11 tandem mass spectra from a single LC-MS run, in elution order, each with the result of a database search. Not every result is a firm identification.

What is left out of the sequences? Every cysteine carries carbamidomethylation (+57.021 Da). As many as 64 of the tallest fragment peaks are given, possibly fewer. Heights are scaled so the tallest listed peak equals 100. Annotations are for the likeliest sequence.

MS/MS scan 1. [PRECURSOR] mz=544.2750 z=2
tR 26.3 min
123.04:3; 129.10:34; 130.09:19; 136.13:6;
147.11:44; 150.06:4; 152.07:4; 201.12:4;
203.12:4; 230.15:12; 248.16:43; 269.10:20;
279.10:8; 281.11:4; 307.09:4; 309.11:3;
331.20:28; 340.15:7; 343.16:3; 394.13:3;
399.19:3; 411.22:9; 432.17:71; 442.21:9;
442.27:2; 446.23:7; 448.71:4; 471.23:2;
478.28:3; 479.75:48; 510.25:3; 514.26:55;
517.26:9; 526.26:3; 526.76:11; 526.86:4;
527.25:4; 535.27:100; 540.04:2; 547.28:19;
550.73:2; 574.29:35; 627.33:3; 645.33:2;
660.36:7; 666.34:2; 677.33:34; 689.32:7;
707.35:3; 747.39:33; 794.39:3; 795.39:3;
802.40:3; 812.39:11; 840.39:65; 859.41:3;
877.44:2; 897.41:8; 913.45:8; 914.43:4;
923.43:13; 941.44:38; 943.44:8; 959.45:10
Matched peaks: 147.11 y(1) | 248.16 y(2) | 411.22 y(3) | 574.29 y(4) | 689.32 y(5) | 802.40 y(6) | 479.75 y(7)^2 | 514.26 b(4) | 677.33 b(5) | 840.39 b(6) | 941.44 b(7) | 129.10 y(1)-H2O | 130.09 y(1)-NH3 | 230.15 y(2)-H2O | 923.43 b(7)-H2O | 812.39 a(6) | 913.45 a(7) | 535.27 prec-H2O^2 | 279.10 DY internal
Peptide matches:
#1 ERLDYYTK (very high)

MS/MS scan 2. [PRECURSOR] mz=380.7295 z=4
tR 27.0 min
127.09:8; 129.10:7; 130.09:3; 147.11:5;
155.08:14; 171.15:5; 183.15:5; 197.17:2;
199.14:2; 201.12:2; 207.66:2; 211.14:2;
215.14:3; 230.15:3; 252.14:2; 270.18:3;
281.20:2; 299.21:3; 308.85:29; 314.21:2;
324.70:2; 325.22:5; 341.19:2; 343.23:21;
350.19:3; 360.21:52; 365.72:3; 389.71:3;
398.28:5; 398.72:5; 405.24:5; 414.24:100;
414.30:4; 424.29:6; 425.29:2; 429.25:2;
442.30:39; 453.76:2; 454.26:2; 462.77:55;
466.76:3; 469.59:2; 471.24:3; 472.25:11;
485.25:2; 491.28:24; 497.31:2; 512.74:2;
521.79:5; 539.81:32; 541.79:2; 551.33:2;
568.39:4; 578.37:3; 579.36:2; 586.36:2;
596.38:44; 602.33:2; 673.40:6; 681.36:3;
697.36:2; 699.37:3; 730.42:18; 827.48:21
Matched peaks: 147.11 y(1) | 586.36 y(5) | 673.40 y(6) | 730.42 y(7) | 365.72 y(7)^2 | 827.48 y(8) | 414.24 y(8)^2 | 462.77 y(9)^2 | 308.85 y(9)^3 | 491.28 y(10)^2 | 539.81 y(11)^2 | 360.21 y(11)^3 | 230.15 b(2) | 343.23 b(3) | 442.30 b(4) | 270.18 b(5)^2 | 596.38 b(6) | 129.10 y(1)-H2O | 130.09 y(1)-NH3 | 405.24 y(8)-H2O^2 | 453.76 y(9)-H2O^2 | 454.26 y(9)-NH3^2 | 325.22 b(3)-H2O | 424.29 b(4)-H2O | 578.37 b(6)-H2O | 127.09 PG-CO internal | 155.08 PG internal | 215.14 TL internal | 252.14 PGP internal | 314.21 TLV internal | 485.25 PGSSR internal
Peptide matches:
#1 KTLVPGPPGSSRPVK (very high)

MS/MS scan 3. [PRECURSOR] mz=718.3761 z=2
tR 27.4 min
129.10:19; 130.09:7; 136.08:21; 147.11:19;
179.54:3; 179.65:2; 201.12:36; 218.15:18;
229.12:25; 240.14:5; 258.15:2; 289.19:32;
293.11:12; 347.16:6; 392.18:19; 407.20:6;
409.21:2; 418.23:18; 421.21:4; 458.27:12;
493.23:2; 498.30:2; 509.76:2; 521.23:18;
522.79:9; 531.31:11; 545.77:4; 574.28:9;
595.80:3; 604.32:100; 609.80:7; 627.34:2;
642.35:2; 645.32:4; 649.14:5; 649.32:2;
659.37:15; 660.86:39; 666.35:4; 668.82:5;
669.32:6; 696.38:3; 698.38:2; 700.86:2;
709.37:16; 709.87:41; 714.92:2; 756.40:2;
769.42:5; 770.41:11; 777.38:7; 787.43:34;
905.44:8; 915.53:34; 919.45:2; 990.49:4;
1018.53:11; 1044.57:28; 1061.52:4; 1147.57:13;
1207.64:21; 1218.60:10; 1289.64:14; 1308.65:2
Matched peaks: 147.11 y(1) | 218.15 y(2) | 289.19 y(3) | 418.23 y(4) | 531.31 y(5) | 659.37 y(6) | 787.43 y(7) | 915.53 y(8) | 458.27 y(8)^2 | 1044.57 y(9) | 522.79 y(9)^2 | 1207.64 y(10) | 604.32 y(10)^2 | 660.86 y(11)^2 | 229.12 b(2) | 392.18 b(3) | 521.23 b(4) | 649.32 b(5) | 777.38 b(6) | 905.44 b(7) | 1018.53 b(8) | 509.76 b(8)^2 | 1147.57 b(9) | 574.28 b(9)^2 | 1218.60 b(10) | 609.80 b(10)^2 | 1289.64 b(11) | 645.32 b(11)^2 | 129.10 y(1)-H2O | 130.09 y(1)-NH3 | 642.35 y(6)-NH3 | 769.42 y(7)-H2O | 770.41 y(7)-NH3 | 595.80 y(10)-NH3^2 | 201.12 a(2) | 493.23 a(4) | 709.37 prec-H2O^2 | 709.87 prec-NH3^2 | 240.14 EK-H2O internal | 258.15 EK internal | 293.11 YE internal | 421.21 YEK internal | 136.08 imm. Y
Peptide matches:
#1 DIYEKQQLEAAK (very high)

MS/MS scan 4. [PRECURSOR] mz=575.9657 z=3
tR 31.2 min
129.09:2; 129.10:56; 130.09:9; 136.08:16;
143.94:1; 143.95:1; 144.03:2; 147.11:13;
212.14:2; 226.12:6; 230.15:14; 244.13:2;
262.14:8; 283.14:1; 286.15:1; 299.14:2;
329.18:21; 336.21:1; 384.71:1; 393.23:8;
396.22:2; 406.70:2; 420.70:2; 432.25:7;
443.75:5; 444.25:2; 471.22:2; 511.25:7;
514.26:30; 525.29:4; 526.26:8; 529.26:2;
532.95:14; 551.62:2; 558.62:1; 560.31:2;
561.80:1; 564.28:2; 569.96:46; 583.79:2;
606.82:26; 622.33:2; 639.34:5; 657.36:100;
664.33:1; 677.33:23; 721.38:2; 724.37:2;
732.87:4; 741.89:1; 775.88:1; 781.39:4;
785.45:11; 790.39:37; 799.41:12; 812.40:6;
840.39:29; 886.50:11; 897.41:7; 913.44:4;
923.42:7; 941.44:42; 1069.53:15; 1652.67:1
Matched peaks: 147.11 y(1) | 262.14 y(2) | 432.25 y(4) | 560.31 y(5) | 657.36 y(6) | 329.18 y(6)^2 | 785.45 y(7) | 393.23 y(7)^2 | 886.50 y(8) | 443.75 y(8)^2 | 525.29 y(9)^2 | 606.82 y(10)^2 | 664.33 y(11)^2 | 532.95 y(13)^3 | 286.15 b(2) | 514.26 b(4) | 677.33 b(5) | 840.39 b(6) | 420.70 b(6)^2 | 941.44 b(7) | 471.22 b(7)^2 | 1069.53 b(8) | 583.79 b(9)^2 | 732.87 b(12)^2 | 790.39 b(13)^2 | 129.10 y(1)-H2O | 130.09 y(1)-NH3 | 244.13 y(2)-H2O | 384.71 y(7)-NH3^2 | 923.42 b(7)-H2O | 526.26 b(8)-H2O^2 | 724.37 b(12)-NH3^2 | 781.39 b(13)-H2O^2 | 812.40 a(6) | 913.44 a(7) | 569.96 prec-H2O^3 | 212.14 TK-H2O internal | 226.12 PQ internal | 230.15 TK internal | 283.14 PQG internal | 396.22 PQGL internal | 511.25 PQGLD internal | 136.08 imm. Y
Peptide matches:
#1 ERLDYYTKPQGLDK (very high)

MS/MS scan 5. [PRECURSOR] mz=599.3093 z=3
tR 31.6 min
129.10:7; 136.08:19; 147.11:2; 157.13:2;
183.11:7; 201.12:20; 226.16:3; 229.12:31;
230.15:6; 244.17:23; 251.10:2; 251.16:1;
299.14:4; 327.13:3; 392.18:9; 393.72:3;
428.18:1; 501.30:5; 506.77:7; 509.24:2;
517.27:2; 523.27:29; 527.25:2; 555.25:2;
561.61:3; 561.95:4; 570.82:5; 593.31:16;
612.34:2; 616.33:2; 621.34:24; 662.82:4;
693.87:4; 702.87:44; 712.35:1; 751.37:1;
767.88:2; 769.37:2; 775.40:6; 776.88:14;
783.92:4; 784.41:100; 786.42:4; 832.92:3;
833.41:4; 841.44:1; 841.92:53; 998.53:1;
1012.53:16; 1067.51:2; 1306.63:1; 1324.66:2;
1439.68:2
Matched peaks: 147.11 y(1) | 244.17 y(2) | 501.30 y(4) | 251.16 y(4)^2 | 616.33 y(5) | 393.72 y(7)^2 | 1012.53 y(9) | 506.77 y(9)^2 | 570.82 y(10)^2 | 621.34 y(11)^2 | 702.87 y(12)^2 | 784.41 y(13)^2 | 523.27 y(13)^3 | 841.92 y(14)^2 | 561.61 y(14)^3 | 229.12 b(2) | 392.18 b(3) | 555.25 b(4) | 1067.51 b(9) | 776.88 b(13)^2 | 129.10 y(1)-H2O | 226.16 y(2)-H2O | 612.34 y(11)-H2O^2 | 693.87 y(12)-H2O^2 | 775.40 y(13)-H2O^2 | 832.92 y(14)-H2O^2 | 833.41 y(14)-NH3^2 | 767.88 b(13)-H2O^2 | 201.12 a(2) | 527.25 a(4) | 593.31 prec-H2O^3 | 230.15 TK internal | 299.14 YY-CO internal | 327.13 YY internal | 428.18 YYT internal | 136.08 imm. Y | 561.95 y(14)^3+i
Peptide matches:
#1 LDYYTKPQ[Deamidated]GLDKEPK (very high)

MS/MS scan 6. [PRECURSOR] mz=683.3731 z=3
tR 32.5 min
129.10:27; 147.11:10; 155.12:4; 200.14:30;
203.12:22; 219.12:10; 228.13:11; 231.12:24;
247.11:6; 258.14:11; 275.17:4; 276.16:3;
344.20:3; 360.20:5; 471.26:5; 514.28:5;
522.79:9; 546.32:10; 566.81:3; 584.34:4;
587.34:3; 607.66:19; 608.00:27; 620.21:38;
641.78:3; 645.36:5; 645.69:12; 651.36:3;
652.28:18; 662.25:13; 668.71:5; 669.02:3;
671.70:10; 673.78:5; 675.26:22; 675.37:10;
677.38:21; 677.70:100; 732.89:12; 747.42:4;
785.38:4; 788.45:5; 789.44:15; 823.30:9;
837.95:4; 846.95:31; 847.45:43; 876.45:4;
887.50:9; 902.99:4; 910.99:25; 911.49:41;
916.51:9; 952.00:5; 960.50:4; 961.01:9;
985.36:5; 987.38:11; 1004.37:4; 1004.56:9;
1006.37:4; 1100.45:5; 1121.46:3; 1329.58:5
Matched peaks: 147.11 y(1) | 276.16 y(2) | 546.32 y(5) | 675.37 y(6) | 788.45 y(7) | 916.51 y(8) | 522.79 y(9)^2 | 651.36 y(11)^2 | 732.89 y(12)^2 | 789.44 y(13)^2 | 846.95 y(14)^2 | 910.99 y(15)^2 | 607.66 y(15)^3 | 645.36 y(16)^3 | 228.13 b(2) | 471.26 b(4) | 584.34 b(5) | 747.42 b(6) | 876.45 b(7) | 1004.56 b(8) | 566.81 b(9)^2 | 129.10 y(1)-H2O | 258.14 y(2)-H2O | 514.28 y(9)-NH3^2 | 837.95 y(14)-H2O^2 | 200.14 a(2) | 677.38 prec-H2O^3 | 677.70 prec-NH3^3 | 608.00 y(15)^3+i | 847.45 y(14)^2+i | 911.49 y(15)^2+i
Peptide matches:
#1 NLKDIYEKQQLEAAKEK (very high)

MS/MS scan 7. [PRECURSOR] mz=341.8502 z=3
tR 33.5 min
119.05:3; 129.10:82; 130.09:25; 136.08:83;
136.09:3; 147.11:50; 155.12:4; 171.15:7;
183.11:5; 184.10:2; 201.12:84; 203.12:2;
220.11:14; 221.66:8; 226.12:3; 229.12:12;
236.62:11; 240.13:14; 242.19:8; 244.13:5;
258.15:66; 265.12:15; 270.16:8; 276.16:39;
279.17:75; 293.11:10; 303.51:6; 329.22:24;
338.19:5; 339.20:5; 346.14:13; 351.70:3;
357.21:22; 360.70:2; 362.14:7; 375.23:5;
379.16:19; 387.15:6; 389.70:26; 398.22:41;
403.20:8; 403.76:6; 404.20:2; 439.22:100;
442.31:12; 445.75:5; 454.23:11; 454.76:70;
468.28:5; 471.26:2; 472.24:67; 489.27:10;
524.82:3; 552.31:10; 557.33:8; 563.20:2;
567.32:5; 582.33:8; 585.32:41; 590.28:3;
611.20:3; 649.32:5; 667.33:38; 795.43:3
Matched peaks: 147.11 y(1) | 276.16 y(2) | 439.22 y(3) | 220.11 y(3)^2 | 552.31 y(4) | 667.33 y(5) | 795.43 y(6) | 398.22 y(6)^2 | 454.76 y(7)^2 | 303.51 y(7)^3 | 229.12 b(2) | 357.21 b(3) | 472.24 b(4) | 236.62 b(4)^2 | 585.32 b(5) | 129.10 y(1)-H2O | 130.09 y(1)-NH3 | 258.15 y(2)-H2O | 649.32 y(5)-H2O | 389.70 y(6)-NH3^2 | 445.75 y(7)-H2O^2 | 339.20 b(3)-H2O | 454.23 b(4)-H2O | 567.32 b(5)-H2O | 201.12 a(2) | 329.22 a(3) | 557.33 a(5) | 242.19 LK internal | 244.13 KD internal | 265.12 YE-CO internal | 293.11 YE internal | 136.08 imm. Y
Peptide matches:
#1 N[Deamidated]LKDIYEK (very high)

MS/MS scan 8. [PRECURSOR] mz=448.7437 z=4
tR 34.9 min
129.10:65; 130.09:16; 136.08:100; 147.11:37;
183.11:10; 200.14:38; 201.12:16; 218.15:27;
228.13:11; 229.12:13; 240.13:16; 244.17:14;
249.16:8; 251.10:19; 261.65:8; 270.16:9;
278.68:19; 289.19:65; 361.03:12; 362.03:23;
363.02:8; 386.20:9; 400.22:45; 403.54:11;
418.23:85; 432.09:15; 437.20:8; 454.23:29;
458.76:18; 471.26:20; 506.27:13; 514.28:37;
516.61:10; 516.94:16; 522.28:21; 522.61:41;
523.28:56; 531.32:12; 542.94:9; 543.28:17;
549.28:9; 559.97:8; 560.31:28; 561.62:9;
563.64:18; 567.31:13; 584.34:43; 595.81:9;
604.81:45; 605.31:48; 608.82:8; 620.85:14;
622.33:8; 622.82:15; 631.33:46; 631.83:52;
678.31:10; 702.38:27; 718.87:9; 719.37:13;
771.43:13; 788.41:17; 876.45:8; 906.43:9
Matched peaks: 147.11 y(1) | 218.15 y(2) | 289.19 y(3) | 418.23 y(4) | 531.32 y(5) | 788.41 y(7) | 458.76 y(8)^2 | 523.28 y(9)^2 | 604.81 y(10)^2 | 403.54 y(10)^3 | 718.87 y(12)^2 | 522.28 y(13)^3 | 559.97 y(14)^3 | 228.13 b(2) | 471.26 b(4) | 584.34 b(5) | 876.45 b(7) | 631.33 b(10)^2 | 129.10 y(1)-H2O | 130.09 y(1)-NH3 | 201.12 y(2)-NH3 | 400.22 y(4)-H2O | 514.28 y(9)-H2O^2 | 595.81 y(10)-H2O^2 | 454.23 b(4)-NH3 | 567.31 b(5)-NH3 | 622.33 b(10)-H2O^2 | 622.82 b(10)-NH3^2 | 200.14 a(2) | 229.12 DI internal | 386.20 KQ[Deamidated]Q internal | 136.08 imm. Y | 605.31 y(10)^2+i | 631.83 b(10)^2+i | 719.37 y(12)^2+i
Peptide matches:
#1 NLKDIYEKQ[Deamidated]QLEAAK (low)
#2 NLKDIYEKQQ[Deamidated]LEAAK (low)

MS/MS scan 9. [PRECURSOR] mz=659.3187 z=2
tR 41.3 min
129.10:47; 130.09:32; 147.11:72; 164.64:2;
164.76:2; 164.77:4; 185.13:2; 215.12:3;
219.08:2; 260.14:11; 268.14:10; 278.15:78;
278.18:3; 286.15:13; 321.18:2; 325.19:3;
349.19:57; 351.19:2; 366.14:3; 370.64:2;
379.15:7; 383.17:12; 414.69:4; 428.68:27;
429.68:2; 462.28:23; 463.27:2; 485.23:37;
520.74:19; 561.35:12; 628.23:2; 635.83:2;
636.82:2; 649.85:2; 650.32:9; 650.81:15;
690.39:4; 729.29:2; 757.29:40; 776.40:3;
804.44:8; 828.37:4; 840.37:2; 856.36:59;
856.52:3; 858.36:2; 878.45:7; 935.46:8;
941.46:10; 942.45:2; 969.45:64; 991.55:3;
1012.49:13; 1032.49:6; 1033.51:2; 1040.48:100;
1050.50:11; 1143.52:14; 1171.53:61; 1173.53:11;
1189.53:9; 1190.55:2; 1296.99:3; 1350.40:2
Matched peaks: 147.11 y(1) | 278.15 y(2) | 349.19 y(3) | 462.28 y(4) | 561.35 y(5) | 690.39 y(6) | 935.46 y(8) | 1050.50 y(9) | 268.14 b(2) | 383.17 b(3) | 757.29 b(6) | 379.15 b(6)^2 | 856.36 b(7) | 428.68 b(7)^2 | 969.45 b(8) | 485.23 b(8)^2 | 1040.48 b(9) | 520.74 b(9)^2 | 1171.53 b(10) | 129.10 y(1)-H2O | 130.09 y(1)-NH3 | 260.14 y(2)-H2O | 1032.49 y(9)-H2O | 366.14 b(3)-NH3 | 370.64 b(6)-NH3^2 | 729.29 a(6) | 828.37 a(7) | 941.46 a(8) | 1012.49 a(9) | 1143.52 a(10) | 650.32 prec-H2O^2 | 650.81 prec-NH3^2 | 185.13 LA internal
Peptide matches:
#1 [Gln->pyro-Glu]-QRDMNEVLAMK (very high)

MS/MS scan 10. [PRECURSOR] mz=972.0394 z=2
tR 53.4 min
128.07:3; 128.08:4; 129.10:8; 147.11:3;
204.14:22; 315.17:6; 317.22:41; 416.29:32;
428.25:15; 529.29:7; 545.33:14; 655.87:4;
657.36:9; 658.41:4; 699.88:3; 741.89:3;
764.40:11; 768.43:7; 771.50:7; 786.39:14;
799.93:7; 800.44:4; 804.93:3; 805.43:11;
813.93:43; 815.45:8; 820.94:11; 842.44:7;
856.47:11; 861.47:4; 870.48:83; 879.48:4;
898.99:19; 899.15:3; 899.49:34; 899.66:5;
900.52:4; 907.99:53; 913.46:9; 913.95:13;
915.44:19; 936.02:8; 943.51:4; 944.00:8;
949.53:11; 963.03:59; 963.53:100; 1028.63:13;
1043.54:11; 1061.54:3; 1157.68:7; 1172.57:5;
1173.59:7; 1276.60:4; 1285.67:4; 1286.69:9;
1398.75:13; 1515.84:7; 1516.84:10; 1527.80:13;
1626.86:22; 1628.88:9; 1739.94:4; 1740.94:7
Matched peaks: 147.11 y(1) | 204.14 y(2) | 317.22 y(3) | 416.29 y(4) | 545.33 y(5) | 658.41 y(6) | 771.50 y(7) | 1028.63 y(9) | 1157.68 y(10) | 1515.84 y(13) | 879.48 y(15)^2 | 907.99 y(16)^2 | 315.17 b(3) | 428.25 b(4) | 529.29 b(5) | 657.36 b(6) | 786.39 b(7) | 915.44 b(8) | 1043.54 b(9) | 1172.57 b(10) | 1285.67 b(11) | 1398.75 b(12) | 699.88 b(12)^2 | 1527.80 b(13) | 764.40 b(13)^2 | 1626.86 b(14) | 813.93 b(14)^2 | 1739.94 b(15) | 870.48 b(15)^2 | 898.99 b(16)^2 | 129.10 y(1)-H2O | 1740.94 y(15)-NH3 | 804.93 b(14)-H2O^2 | 805.43 b(14)-NH3^2 | 861.47 b(15)-H2O^2 | 963.03 prec-H2O^2 | 963.53 prec-NH3^2 | 899.49 b(16)^2+i | 1516.84 y(13)+i
Peptide matches:
#1 KGELTQEEKELLEVIGK (very high)

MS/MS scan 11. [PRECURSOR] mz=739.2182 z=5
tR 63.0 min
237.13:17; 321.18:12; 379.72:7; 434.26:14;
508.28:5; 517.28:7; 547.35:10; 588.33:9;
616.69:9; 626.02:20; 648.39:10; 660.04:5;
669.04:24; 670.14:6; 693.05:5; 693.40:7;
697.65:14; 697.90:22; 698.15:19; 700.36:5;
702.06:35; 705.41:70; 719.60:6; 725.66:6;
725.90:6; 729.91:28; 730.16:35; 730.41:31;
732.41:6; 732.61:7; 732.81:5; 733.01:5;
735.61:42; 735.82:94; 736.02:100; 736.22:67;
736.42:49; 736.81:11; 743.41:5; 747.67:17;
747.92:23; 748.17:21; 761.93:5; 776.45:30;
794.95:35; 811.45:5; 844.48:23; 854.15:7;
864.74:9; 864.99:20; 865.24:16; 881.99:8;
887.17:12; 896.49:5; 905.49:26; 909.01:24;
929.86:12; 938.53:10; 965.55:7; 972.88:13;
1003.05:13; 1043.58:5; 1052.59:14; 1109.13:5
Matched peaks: 321.18 y(3) | 434.26 y(4) | 547.35 y(5) | 648.39 y(6) | 705.41 y(7) | 776.45 y(8) | 905.49 y(9) | 517.28 y(10)^2 | 794.95 y(16)^2 | 844.48 y(17)^2 | 909.01 y(18)^2 | 965.55 y(19)^2 | 237.13 b(2) | 881.99 b(15)^2 | 588.33 b(15)^3 | 938.53 b(16)^2 | 626.02 b(16)^3 | 1003.05 b(17)^2 | 669.04 b(17)^3 | 1052.59 b(18)^2 | 702.06 b(18)^3 | 1109.13 b(19)^2 | 854.15 b(23)^3 | 887.17 b(24)^3 | 929.86 b(25)^3 | 972.88 b(26)^3 | 379.72 y(8)-H2O^2 | 508.28 y(10)-H2O^2 | 1043.58 b(18)-H2O^2 | 735.61 prec-H2O^5 | 735.82 prec-NH3^5 | 736.02 prec-NH3^5+i | 736.22 prec-NH3^5+2i | 736.42 prec-NH3^5+3i
Peptide matches:
#1 VHIKKGELTQEEKELLEVIGKGTVQEAGTLLSSK (high)

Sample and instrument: Species sampled: Homo sapiens. The digesting enzyme was trypsin. Acquired with HCD fragmentation.